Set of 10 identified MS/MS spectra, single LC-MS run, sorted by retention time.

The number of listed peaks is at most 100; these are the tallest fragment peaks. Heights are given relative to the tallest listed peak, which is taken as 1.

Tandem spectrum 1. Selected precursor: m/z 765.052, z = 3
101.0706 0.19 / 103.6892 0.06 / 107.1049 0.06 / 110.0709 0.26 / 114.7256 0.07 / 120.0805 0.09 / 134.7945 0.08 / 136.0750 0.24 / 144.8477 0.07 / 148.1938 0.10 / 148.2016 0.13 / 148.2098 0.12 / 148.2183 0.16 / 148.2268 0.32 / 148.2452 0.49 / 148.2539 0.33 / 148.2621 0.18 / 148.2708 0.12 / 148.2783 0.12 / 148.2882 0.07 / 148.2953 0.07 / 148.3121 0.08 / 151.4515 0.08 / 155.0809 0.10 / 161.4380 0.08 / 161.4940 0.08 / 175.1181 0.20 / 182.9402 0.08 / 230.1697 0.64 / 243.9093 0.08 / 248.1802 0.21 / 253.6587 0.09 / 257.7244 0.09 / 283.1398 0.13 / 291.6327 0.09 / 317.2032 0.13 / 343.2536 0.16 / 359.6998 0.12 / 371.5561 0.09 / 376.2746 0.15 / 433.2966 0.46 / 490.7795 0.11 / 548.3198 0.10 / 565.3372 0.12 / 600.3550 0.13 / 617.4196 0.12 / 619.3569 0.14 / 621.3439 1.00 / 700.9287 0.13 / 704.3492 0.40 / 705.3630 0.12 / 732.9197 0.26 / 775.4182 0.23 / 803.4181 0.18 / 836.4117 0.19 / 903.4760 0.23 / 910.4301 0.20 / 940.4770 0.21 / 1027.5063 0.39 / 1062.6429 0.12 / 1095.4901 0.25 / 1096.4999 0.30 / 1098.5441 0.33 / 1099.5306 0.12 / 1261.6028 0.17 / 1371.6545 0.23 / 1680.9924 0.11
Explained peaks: 175.1181 [y1], 704.3492 [y5], 803.4181 [y6], 940.4770 [y7], 1027.5063 [y8], 1098.5441 [y9], 1261.6028 [y10], 343.2536 [b1], 621.3439 [b3], 775.4182 [b5], 903.4760 [b6], 1371.6545 [y11-H2O], 283.1398 [PGQ internal], 101.0706 [imm. Q], 110.0709 [imm. H], 136.0750 [imm. Y], 230.1697 [cleaved tag]
Possible identities:
1. [TMT6plex]-LYDPGQQYASHVC[Carbamidomethyl]QLQR picked at isotope +1	firm, 99%
PTMs: a TMT 6/10/11-plex tag on the N-terminus and carbamidomethylation on C13 | Formula: C97[13C]4H155N28[15N]O30S | Explained intensity: 42%

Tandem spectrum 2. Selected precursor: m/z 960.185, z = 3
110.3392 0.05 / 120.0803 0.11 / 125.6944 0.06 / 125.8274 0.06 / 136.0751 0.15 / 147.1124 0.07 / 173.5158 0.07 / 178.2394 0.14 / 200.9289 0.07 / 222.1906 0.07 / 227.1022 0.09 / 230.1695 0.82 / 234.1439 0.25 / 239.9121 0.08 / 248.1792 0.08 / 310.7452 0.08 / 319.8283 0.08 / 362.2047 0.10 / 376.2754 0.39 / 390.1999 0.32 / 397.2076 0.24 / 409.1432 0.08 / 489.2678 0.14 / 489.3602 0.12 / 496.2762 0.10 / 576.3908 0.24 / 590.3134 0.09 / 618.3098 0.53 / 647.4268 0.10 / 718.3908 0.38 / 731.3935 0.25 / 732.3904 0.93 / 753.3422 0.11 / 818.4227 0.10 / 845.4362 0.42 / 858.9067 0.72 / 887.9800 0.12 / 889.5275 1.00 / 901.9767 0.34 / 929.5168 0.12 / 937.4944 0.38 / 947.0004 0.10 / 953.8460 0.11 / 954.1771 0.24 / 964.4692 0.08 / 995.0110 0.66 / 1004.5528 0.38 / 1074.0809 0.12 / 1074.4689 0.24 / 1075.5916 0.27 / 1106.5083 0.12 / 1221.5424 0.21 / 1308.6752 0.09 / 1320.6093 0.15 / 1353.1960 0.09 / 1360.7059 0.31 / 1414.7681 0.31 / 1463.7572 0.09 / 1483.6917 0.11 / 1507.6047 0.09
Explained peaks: 376.2754 [y1], 489.3602 [y2], 576.3908 [y3], 647.4268 [y4], 889.5275 [y7], 1004.5528 [y8], 1075.5916 [y9], 1414.7681 [y12], 1074.0809 [y16(2+)], 390.1999 [b1], 489.2678 [b2], 618.3098 [b3], 731.3935 [b4], 818.4227 [b5], 1106.5083 [b7], 1463.7572 [b8], 732.3904 [b8(2+)], 845.4362 [b10(2+)], 901.9767 [b11(2+)], 937.4944 [b12(2+)], 995.0110 [b13(2+)], 362.2047 [a1], 590.3134 [a3], 953.8460 [parent-H2O(3+)], 954.1771 [parent-NH3(3+)], 227.1022 [PE internal], 230.1695 [cleaved tag]
Possible identities:
1. [TMT6plex]-C[Carbamidomethyl]VEISC[Carbamidomethyl]QK[TMT6plex]PEIAN[Deamidated]GNAASLK[TMT6plex] picked at isotope +1	good, 90%
PTMs: a TMT 6/10/11-plex tag on the N-terminus, carbamidomethylation on C1, carbamidomethylation on C6, a TMT 6/10/11-plex tag on K8, deamidation on N13 and a TMT 6/10/11-plex tag on K20 | Formula: C114[13C]12H212N29[15N]3O39S2 | Explained intensity: 65%

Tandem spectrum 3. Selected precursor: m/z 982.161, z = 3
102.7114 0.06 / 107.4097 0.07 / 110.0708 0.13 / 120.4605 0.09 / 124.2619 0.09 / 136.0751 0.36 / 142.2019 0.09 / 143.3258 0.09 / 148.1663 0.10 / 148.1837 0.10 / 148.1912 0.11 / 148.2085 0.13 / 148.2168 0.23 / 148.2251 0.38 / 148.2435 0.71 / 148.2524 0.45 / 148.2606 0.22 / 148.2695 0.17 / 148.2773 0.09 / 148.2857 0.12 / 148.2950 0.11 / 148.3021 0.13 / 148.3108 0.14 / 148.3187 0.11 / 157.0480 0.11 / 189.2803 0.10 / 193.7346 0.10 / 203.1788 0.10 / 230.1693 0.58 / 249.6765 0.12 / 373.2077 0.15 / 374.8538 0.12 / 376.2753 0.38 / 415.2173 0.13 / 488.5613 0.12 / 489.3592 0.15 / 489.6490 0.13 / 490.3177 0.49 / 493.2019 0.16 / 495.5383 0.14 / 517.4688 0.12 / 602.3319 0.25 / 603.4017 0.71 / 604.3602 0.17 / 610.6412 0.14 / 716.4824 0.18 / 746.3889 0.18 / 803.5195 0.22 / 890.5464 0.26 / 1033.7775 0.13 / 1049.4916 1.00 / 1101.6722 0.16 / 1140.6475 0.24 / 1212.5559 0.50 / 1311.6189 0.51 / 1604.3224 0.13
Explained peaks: 376.2753 [y1], 490.3177 [y2], 603.4017 [y3], 716.4824 [y4], 803.5195 [y5], 890.5464 [y6], 1140.6475 [y8], 602.3319 [b4], 746.3889 [b6], 1049.4916 [b9], 1212.5559 [b10], 1311.6189 [b11], 493.2019 [SQNY internal], 136.0751 [imm. Y], 230.1693 [cleaved tag]
Possible identities:
1. [TMT6plex]-EGSVGSTSDYVSQNYSYSSILNK[TMT6plex] picked at isotope +1	firm, 99%
PTMs: a TMT 6/10/11-plex tag on the N-terminus and a TMT 6/10/11-plex tag on K23 | Formula: C122[13C]8H201N29[15N]2O46 | Explained intensity: 49%

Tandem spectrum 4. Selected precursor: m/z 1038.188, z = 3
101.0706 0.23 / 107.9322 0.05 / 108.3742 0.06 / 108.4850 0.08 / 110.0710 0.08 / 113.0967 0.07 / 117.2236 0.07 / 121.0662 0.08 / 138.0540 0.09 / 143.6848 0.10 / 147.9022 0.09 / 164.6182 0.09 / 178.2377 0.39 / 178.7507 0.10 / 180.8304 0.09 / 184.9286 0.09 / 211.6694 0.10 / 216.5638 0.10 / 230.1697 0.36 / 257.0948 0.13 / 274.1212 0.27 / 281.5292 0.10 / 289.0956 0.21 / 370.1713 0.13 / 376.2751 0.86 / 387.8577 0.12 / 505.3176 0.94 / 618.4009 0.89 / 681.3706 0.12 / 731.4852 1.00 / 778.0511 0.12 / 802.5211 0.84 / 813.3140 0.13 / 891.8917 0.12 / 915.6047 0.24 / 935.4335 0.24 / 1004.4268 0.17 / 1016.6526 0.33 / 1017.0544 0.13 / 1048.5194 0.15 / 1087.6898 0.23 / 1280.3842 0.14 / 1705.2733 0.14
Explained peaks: 376.2751 [y1], 505.3176 [y2], 618.4009 [y3], 731.4852 [y4], 802.5211 [y5], 915.6047 [y6], 1016.6526 [y7], 1087.6898 [y8], 274.1212 [b2], 935.4335 [b8], 1048.5194 [b9], 1004.4268 [b18-H2O(2+)], 289.0956 [C[Carbamidomethyl]Q internal], 101.0706 [imm. Q], 110.0710 [imm. H], 230.1697 [cleaved tag]
Possible identities:
1. LC[Carbamidomethyl]QPEGIHIC[Carbamidomethyl]DGTEAENTATLALLEK[TMT6plex]	good, 90%
PTMs: carbamidomethylation on C2, carbamidomethylation on C10 and a TMT 6/10/11-plex tag on K26 | Formula: C129[13C]4H219N34[15N]O46S2 | Explained intensity: 70%

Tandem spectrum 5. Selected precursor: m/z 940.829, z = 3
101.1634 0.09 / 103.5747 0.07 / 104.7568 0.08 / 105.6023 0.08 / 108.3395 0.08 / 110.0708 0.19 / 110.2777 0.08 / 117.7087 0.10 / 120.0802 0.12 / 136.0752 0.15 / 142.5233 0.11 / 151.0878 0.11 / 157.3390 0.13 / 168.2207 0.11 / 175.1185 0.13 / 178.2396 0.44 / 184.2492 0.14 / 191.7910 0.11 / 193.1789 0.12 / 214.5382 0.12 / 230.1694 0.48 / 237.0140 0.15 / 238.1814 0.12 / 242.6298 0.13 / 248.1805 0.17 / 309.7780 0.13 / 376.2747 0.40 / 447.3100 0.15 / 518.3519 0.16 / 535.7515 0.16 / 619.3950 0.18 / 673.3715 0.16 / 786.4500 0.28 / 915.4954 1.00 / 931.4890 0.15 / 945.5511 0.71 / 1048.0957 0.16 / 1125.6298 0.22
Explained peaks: 376.2747 [y1], 447.3100 [y2], 518.3519 [y3], 619.3950 [y4], 945.5511 [y8], 673.3715 [b4], 786.4500 [b5], 915.4954 [b6], 1125.6298 [b8], 120.0802 [imm. F], 230.1694 [cleaved tag]
Possible identities:
1. [TMT6plex]-DSLQLEPLEAEGESFPGATTAAK[TMT6plex] picked at isotope +1	good, 90%
PTMs: a TMT 6/10/11-plex tag on the N-terminus and a TMT 6/10/11-plex tag on K23 | Formula: C118[13C]8H201N27[15N]2O43 | Explained intensity: 52%

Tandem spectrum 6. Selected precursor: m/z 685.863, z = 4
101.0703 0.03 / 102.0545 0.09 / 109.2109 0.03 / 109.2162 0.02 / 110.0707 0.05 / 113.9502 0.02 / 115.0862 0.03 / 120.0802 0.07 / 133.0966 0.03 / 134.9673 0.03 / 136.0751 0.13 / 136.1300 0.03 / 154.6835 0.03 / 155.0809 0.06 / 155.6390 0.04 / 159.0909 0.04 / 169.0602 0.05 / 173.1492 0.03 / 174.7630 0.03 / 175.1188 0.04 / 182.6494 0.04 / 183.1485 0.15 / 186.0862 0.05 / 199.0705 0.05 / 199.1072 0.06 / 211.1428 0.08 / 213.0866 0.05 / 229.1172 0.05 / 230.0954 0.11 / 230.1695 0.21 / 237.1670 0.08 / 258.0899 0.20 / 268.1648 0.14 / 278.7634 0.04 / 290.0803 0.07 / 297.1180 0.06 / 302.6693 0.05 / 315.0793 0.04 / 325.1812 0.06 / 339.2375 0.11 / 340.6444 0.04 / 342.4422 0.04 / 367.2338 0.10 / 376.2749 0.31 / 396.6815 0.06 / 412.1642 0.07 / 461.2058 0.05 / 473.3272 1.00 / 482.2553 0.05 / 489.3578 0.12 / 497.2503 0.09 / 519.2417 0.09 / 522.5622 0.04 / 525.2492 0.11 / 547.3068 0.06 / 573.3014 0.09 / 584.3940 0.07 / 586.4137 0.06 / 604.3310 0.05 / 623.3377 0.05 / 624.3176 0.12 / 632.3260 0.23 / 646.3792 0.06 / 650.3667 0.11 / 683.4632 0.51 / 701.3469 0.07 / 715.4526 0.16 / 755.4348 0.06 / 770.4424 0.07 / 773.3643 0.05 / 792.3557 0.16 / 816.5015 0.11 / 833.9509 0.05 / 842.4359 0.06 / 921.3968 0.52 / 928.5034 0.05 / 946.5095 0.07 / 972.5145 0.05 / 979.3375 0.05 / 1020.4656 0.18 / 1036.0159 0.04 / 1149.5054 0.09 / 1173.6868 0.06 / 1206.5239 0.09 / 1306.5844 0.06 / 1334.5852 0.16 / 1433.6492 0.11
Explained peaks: 376.2749 [y1], 473.3272 [y2], 237.1670 [y2(2+)], 586.4137 [y3], 683.4632 [y4], 519.2417 [b2], 632.3260 [b3], 792.3557 [b4], 921.3968 [b5], 1020.4656 [b6], 1149.5054 [b7], 1206.5239 [b8], 1334.5852 [b9], 1433.6492 [b10], 604.3310 [a3], 1306.5844 [a9], 155.0809 [PG internal], 183.1485 [PL-CO internal], 186.0862 [GQ internal], 211.1428 [PL internal], 229.1172 [EV internal], 230.0954 [PC[Carbamidomethyl]-CO internal], 258.0899 [PC[Carbamidomethyl] internal], 268.1648 [PGL internal], 290.0803 [C[Carbamidomethyl]E internal], 367.2338 [PGLV internal], 412.1642 [PC[Carbamidomethyl]PG internal], 525.2492 [PC[Carbamidomethyl]PGL internal], 624.3176 [PC[Carbamidomethyl]PGLV internal], 101.0703 [imm. Q], 102.0545 [imm. E], 230.1695 [cleaved tag]
Possible identities:
1. [TMT6plex]-EC[Carbamidomethyl]IC[Carbamidomethyl]EVEGQVPC[Carbamidomethyl]PGLVPLPK[TMT6plex] picked at isotope +1	firm, 99%
PTMs: a TMT 6/10/11-plex tag on the N-terminus, carbamidomethylation on C2, carbamidomethylation on C4, carbamidomethylation on C12 and a TMT 6/10/11-plex tag on K20 | Formula: C114[13C]8H201N27[15N]2O35S3 | Explained intensity: 63%

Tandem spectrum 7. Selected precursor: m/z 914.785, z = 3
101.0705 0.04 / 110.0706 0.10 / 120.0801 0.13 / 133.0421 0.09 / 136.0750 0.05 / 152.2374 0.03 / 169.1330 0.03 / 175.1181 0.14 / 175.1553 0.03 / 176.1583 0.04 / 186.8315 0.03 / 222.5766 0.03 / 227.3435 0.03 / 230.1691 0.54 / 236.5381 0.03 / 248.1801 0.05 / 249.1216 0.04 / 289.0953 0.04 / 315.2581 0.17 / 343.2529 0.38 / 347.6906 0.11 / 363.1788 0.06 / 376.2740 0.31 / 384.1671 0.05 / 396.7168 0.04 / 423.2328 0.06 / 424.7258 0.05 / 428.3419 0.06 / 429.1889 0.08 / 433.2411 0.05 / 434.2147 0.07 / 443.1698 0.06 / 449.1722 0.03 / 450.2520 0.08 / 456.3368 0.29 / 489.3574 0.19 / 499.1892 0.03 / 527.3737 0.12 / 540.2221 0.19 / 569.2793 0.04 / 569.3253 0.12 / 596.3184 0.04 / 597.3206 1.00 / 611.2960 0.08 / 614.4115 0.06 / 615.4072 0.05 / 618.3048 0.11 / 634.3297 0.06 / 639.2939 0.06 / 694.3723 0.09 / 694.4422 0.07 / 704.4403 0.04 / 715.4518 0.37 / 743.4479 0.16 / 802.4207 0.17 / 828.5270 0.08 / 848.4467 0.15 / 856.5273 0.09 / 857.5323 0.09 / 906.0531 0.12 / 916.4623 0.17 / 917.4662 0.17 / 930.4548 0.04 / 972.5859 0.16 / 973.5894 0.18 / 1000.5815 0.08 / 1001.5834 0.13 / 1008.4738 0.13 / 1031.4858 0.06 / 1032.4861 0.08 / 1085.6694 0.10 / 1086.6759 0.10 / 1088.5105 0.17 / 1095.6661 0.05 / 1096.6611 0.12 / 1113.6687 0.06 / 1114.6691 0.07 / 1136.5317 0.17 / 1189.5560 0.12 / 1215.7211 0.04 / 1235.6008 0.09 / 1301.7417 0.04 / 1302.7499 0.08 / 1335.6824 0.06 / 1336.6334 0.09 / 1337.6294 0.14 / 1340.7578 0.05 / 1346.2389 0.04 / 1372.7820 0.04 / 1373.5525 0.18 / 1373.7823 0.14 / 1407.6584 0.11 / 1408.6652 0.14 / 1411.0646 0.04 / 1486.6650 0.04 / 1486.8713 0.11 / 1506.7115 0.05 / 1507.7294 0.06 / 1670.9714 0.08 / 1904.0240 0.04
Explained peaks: 175.1181 [y1], 363.1788 [y3], 434.2147 [y4], 634.3297 [y6], 802.4207 [y8], 916.4623 [y9], 1031.4858 [y10], 1088.5105 [y11], 1189.5560 [y12], 1336.6334 [y13], 1407.6584 [y14], 450.2520 [b2], 597.3206 [b3], 694.3723 [b4], 848.4467 [b6], 1008.4738 [b7], 1136.5317 [b8], 1235.6008 [b9], 569.3253 [a3], 443.1698 [PGC[Carbamidomethyl]Q internal], 540.2221 [PPGC[Carbamidomethyl]Q internal], 101.0705 [imm. Q], 120.0801 [imm. F], 133.0421 [imm. C(cam)], 136.0750 [imm. Y], 230.1691 [cleaved tag], 917.4662 [y9 M+1], 1032.4861 [y10 M+1], 1337.6294 [y13 M+1], 1408.6652 [y14 M+1]
Possible identities:
1. [TMT6plex]-YGFPPGC[Carbamidomethyl]QVVAFTGDNPASLAGMR picked at isotope +1	firm, 99%
PTMs: a TMT 6/10/11-plex tag on the N-terminus and carbamidomethylation on C7 | Formula: C119[13C]4H186N31[15N]O35S2 | Explained intensity: 43%

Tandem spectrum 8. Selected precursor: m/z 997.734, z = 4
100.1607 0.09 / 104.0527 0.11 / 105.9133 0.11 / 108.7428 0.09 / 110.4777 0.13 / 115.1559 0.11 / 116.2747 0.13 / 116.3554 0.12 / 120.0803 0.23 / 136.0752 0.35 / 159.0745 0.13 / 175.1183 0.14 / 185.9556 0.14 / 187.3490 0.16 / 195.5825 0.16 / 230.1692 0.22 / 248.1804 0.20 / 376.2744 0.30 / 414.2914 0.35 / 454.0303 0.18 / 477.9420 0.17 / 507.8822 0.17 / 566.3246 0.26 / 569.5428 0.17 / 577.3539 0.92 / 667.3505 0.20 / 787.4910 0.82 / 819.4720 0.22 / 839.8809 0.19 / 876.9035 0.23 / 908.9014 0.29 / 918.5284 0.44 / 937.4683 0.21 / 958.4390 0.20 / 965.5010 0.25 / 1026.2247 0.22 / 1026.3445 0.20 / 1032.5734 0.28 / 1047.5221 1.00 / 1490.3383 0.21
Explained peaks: 175.1183 [y1], 1047.5221 [y10], 908.9014 [y17(2+)], 958.4390 [y18(2+)], 414.2914 [b2], 577.3539 [b3], 787.4910 [b5], 918.5284 [b6], 1032.5734 [b7], 876.9035 [y17-CH4SO(2+)], 159.0745 [GT internal], 104.0527 [imm. M], 136.0752 [imm. Y], 230.1692 [cleaved tag]
Possible identities:
1. [TMT6plex]-ALYPLMNVDDLYGTLYVPHDGTM[Oxidation]DPAGTC[Carbamidomethyl]TALTR picked at isotope +1	good, 85%
PTMs: a TMT 6/10/11-plex tag on the N-terminus, oxidation on M23 and carbamidomethylation on C29 | Formula: C172[13C]4H273N42[15N]O56S3 | Explained intensity: 54%

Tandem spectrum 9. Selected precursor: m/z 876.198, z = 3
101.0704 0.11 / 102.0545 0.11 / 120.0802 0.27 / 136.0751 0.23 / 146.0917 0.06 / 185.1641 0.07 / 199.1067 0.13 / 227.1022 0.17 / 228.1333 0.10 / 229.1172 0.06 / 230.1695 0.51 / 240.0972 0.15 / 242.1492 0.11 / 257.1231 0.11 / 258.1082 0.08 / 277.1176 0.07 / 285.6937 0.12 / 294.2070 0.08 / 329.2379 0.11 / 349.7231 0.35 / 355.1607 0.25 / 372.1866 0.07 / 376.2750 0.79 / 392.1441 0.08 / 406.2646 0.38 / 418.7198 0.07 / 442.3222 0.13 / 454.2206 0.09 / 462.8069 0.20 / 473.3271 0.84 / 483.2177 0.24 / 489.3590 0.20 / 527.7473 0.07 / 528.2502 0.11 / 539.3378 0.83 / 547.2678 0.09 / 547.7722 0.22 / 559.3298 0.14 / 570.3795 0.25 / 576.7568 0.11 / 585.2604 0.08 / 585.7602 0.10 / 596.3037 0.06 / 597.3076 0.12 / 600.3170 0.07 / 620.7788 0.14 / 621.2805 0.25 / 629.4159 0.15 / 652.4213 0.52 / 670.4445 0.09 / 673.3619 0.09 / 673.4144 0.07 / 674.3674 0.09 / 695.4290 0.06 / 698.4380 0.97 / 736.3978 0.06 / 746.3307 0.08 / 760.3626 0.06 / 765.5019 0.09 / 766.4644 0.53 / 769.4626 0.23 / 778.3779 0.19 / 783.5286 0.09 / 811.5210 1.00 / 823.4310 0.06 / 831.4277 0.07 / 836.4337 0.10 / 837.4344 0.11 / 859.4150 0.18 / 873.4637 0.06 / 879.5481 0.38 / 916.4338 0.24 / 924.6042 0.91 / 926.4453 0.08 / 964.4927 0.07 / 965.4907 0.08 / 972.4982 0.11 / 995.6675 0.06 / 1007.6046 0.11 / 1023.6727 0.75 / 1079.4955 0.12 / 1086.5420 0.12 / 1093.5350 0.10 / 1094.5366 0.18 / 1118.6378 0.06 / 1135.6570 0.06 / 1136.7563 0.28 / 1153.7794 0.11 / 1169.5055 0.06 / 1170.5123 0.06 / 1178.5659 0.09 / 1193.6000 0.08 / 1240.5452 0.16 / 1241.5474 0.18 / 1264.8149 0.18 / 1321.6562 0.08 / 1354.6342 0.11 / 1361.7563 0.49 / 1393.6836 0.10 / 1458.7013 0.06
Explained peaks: 376.2750 [y1], 539.3378 [y2], 652.4213 [y3], 766.4644 [y4], 879.5481 [y5], 1007.6046 [y6], 1135.6570 [y7], 1361.7563 [y9], 329.2379 [b1], 442.3222 [b2], 570.3795 [b3], 698.4380 [b4], 811.5210 [b5], 924.6042 [b6], 1023.6727 [b7], 1136.7563 [b8], 1264.8149 [b9], 1118.6378 [y7-NH3], 670.4445 [a4], 783.5286 [a5], 199.1067 [PE-CO internal], 227.1022 [PE internal], 228.1333 [LN internal], 240.0972 [EQ-H2O internal], 242.1492 [LQ internal], 257.1231 [QQ internal], 258.1082 [EQ internal], 355.1607 [QPE internal], 483.2177 [QPEQ internal], 596.3037 [PEQQL internal], 101.0704 [imm. Q], 102.0545 [imm. E], 136.0751 [imm. Y], 230.1695 [cleaved tag], 597.3076 [PEQQL internal M+1]
Possible identities:
1. [TMT6plex]-VLQQLLVLQPEQQLNIYK[TMT6plex] picked at isotope +1	firm, 99%
PTMs: a TMT 6/10/11-plex tag on the N-terminus and a TMT 6/10/11-plex tag on K18 | Formula: C116[13C]8H207N27[15N]2O32 | Explained intensity: 57%

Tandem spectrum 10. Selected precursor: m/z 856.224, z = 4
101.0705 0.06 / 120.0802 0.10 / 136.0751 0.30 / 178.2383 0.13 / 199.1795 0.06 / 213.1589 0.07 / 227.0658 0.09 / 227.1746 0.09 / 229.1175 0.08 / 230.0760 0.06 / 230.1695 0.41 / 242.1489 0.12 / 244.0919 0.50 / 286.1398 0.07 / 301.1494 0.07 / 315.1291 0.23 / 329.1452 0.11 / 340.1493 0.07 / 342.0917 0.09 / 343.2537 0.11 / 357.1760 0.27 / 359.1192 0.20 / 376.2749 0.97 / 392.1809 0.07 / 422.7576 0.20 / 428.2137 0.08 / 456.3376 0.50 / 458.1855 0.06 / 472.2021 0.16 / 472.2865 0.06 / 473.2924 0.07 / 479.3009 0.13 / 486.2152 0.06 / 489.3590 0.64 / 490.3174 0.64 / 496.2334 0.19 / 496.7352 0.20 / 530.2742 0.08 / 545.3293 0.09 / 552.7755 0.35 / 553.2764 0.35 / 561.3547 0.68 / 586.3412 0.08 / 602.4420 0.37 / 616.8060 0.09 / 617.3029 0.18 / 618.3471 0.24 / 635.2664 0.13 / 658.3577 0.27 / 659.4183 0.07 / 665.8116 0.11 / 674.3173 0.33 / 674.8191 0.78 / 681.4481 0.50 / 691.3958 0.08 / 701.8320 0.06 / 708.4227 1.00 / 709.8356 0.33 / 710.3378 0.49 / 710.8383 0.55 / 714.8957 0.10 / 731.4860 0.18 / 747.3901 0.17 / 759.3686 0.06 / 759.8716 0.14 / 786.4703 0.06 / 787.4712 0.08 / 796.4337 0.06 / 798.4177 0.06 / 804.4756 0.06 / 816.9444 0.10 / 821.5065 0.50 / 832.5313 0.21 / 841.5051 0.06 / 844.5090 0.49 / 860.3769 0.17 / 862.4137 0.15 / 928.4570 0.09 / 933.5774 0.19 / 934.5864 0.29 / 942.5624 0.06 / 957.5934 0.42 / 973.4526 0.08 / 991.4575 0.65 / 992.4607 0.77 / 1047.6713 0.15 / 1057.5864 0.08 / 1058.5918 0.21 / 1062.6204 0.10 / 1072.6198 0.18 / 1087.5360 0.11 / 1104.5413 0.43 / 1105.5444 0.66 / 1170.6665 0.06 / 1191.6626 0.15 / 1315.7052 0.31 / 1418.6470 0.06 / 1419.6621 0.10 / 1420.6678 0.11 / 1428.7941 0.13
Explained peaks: 376.2749 [y1], 489.3590 [y2], 602.4420 [y3], 731.4860 [y4], 832.5313 [y5], 933.5774 [y6], 1062.6204 [y7], 1191.6626 [y8], 816.9444 [y13(2+)], 343.2537 [b1], 456.3376 [b2], 681.4481 [b4], 844.5090 [b5], 957.5934 [b6], 1072.6198 [b7], 1315.7052 [b9], 1428.7941 [b10], 230.0760 [N[Deamidated]GG internal], 286.1398 [IN[Deamidated]G internal], 329.1452 [N[Deamidated]GGV internal], 357.1760 [LDQ internal], 359.1192 [DQD internal], 392.1809 [YLD internal], 472.2021 [LDQD internal], 101.0705 [imm. Q], 136.0751 [imm. Y], 230.1695 [cleaved tag]
Possible identities:
1. [TMT6plex]-LLPQYLDQDLYVVIN[Deamidated]GGVEETTELLK[TMT6plex]	good, 90%
PTMs: a TMT 6/10/11-plex tag on the N-terminus, deamidation on N15 and a TMT 6/10/11-plex tag on K26 | Formula: C151[13C]8H255N31[15N]2O49 | Explained intensity: 32%

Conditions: The biological material was derived from Felis catus. Recorded for this sample: material: kidney cortex. Digest: trypsin. The measurements were made on Orbitrap Fusion Lumos.